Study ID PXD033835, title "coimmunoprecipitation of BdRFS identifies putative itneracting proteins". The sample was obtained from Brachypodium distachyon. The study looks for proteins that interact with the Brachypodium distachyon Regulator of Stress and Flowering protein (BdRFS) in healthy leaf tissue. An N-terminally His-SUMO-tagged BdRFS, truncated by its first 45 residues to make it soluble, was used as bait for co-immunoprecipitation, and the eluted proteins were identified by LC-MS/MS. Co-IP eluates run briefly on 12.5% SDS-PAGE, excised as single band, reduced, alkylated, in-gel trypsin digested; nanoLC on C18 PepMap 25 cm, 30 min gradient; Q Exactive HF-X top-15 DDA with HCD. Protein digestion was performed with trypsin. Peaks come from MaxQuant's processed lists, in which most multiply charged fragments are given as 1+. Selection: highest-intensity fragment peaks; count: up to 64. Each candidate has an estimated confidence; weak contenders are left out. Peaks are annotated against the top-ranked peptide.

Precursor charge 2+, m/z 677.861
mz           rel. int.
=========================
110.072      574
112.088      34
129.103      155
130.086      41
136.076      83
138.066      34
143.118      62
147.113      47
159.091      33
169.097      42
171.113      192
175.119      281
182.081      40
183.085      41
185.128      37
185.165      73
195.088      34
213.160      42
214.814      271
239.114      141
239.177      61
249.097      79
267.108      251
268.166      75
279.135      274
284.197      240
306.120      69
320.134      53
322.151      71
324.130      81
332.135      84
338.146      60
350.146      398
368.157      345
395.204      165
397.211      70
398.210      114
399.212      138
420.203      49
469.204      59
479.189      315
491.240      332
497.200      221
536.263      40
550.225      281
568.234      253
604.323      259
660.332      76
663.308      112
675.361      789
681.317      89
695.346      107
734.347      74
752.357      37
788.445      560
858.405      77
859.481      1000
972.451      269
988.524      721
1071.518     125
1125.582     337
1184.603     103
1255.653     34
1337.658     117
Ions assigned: y1+ +R at 175.119 | y3+ +YG at 395.204 | y6+ +GKD at 695.346 | y7+ +Y at 858.405 | y8+ +N at 972.451 | y9+ +V at 1071.518 | y9++ at 536.263 | y10+ +L at 1184.603 | y11+ +A at 1255.653 | b2+ +VA at 171.113 | b3+ +L at 284.197 | a2+ at 143.118 | R-NH3 immonium at 112.088 | Y immonium at 136.076
Match: VALVNYGKDYGR
Estimated confidence: 0.99
Formula: C61H95N17O18 | Theoretical neutral mass: 1353.7041 Da | Matched intensity: 16% | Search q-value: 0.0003 | Measured neutral mass: 1353.707 Da